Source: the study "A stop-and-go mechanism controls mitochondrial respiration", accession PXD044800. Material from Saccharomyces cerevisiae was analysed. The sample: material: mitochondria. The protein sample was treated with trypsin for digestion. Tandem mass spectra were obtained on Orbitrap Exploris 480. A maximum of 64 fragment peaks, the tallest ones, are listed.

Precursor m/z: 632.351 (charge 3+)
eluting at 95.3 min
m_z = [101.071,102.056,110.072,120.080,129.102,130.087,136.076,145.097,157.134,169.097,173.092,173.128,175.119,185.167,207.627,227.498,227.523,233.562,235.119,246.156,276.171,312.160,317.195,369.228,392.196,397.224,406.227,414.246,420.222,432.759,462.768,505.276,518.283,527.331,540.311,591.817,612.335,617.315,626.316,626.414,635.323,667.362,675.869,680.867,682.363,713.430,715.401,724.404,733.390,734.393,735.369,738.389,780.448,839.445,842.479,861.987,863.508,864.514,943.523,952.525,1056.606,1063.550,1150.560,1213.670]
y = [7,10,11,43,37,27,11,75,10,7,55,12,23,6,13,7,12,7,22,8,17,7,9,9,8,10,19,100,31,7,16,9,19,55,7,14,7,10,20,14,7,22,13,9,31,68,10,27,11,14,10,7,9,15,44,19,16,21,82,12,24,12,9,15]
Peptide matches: no reliable match
Neutral mass: 1894.031 Da